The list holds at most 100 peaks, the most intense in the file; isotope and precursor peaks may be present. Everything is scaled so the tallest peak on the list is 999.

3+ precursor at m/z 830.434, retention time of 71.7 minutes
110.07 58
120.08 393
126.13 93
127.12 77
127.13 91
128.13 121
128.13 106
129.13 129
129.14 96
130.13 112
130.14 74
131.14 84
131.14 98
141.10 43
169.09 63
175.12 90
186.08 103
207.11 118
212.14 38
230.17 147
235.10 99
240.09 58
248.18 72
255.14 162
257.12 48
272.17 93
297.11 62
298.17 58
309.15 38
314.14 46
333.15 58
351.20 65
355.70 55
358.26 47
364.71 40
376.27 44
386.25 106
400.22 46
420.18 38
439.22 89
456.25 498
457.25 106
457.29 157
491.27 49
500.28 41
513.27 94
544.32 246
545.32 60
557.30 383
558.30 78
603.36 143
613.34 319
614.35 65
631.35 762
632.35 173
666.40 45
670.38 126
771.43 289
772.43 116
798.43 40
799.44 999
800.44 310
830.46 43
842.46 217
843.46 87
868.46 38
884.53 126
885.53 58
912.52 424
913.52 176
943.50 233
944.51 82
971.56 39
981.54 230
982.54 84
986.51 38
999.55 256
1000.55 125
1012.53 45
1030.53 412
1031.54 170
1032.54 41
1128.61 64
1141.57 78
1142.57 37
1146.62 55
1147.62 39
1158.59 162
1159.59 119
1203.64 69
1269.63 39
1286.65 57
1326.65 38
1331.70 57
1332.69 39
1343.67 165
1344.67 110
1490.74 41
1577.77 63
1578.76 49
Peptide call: (tmt)-GVASSPAISFGQQSTATLTPSPR
Confidence: high
Formula: C105[13C]4H178N29[15N]O36; Calculated mass: 2488.3125 Da; Share of listed intensity explained: 92%; Source protein: Roundabout homolog 2 (Robo2, Q7TPD3); Protein's organism: Mus musculus; Measured neutral mass: 2488.280 Da; Residues the ladder does not order: G1-V2, P6-A7, P20-S21
Identified fragments:
immonium F	120.08
reporter ion	126.13
reporter ion	127.12
reporter ion	127.13
reporter ion	128.13
reporter ion	128.13
reporter ion	129.13
reporter ion	129.14
reporter ion	130.13
reporter ion	130.14
reporter ion	131.14
reporter ion	131.14
internal PA-28	141.10
internal PA	169.09
y1	175.12
internal GQ	186.08
internal SF-28	207.11
tag ion	230.17
internal SF	235.10
y2-17	255.14
internal QQ	257.12
y2	272.17
internal GQQ	314.14
internal FGQ	333.15
a2	358.26
b2	386.25
internal SFGQ	420.18
y4-17	439.22
y4	456.25
y4+i	457.25
b3	457.29
b4	544.32
b4+i	545.32
y5	557.30
y5+i	558.30
a5	603.36
b5-18	613.34
b5-18+i	614.35
b5	631.35
b5+i	632.35
y6	670.38
y7	771.43
y7+i	772.43
b7	799.44
b7+i	800.44
y8	842.46
y8+i	843.46
a8	884.53
a8+i	885.53
b8	912.52
b8+i	913.52
y9	943.50
y9+i	944.51
a9	971.56
b9-18	981.54
b9-18+i	982.54
b9	999.55
b9+i	1000.55
y10-18	1012.53
y10	1030.53
y10+i	1031.54
y10+2i	1032.54
b10-18	1128.61
y11-17	1141.57
y11-17+i	1142.57
b10	1146.62
b10+i	1147.62
y11	1158.59
y11+i	1159.59
b11	1203.64
y12-17	1269.63
y12	1286.65
y13-17	1326.65
b12	1331.70
b12+i	1332.69
y13	1343.67
y13+i	1344.67
y14	1490.74
y15	1577.77
y15+i	1578.76

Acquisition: Material from Mus musculus was analysed. Protease for the digest: trypsin. Peptides were fragmented with HCD and the spectra were recorded on Orbitrap Exploris 240.